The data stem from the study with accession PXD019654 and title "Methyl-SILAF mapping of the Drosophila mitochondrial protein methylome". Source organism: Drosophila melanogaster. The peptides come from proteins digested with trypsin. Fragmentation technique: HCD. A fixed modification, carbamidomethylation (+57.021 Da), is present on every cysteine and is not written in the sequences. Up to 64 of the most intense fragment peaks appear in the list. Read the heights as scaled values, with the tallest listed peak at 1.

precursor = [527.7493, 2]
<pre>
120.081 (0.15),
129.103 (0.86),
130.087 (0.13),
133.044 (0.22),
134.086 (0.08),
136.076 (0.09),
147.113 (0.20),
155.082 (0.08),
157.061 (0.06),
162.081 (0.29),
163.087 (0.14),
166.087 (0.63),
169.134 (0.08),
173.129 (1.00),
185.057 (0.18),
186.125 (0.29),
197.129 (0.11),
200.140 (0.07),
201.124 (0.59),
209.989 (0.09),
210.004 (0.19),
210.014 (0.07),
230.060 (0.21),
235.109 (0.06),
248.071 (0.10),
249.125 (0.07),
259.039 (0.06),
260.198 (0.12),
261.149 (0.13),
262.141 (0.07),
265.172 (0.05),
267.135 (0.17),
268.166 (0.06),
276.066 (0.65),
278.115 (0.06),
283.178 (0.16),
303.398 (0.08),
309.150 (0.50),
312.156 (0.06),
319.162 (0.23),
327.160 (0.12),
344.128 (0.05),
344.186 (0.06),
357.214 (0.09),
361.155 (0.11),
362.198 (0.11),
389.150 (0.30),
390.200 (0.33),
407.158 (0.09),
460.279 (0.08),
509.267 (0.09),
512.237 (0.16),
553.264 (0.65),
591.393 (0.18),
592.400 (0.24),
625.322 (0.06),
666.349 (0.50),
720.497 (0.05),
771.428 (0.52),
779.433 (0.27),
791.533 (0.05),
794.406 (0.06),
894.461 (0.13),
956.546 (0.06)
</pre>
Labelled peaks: 147.113: y1+; 262.141: y2+; 319.162: y3+; 390.200: y4+; 553.264: y5+; 666.349: y6+; 779.433: y7+; 894.461: y8+; 276.066: b2+; 389.150: b3+; 129.103: y1-H2O+; 130.087: y1-NH3+; 133.044: a1+; 248.071: a2+; 361.155: a3+; 407.158: internal YAGD; 136.076: immonium Y
Best candidate: CDIIYAGDK
Estimated probability: 0.99
Molecular formula: C45H71N11O16S; Precursor mass error: +3.7 ppm; Intensity explained: 39%; Cleavages seen: 8 of 8; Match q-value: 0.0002; Source protein: Probable enoyl-CoA hydratase, mitochondrial (Echs1, Q7JR58); Residues: 154-162; Measured neutral mass: 1053.484 Da; Cleavage: one end was not made by the enzyme; Order taken from the database: none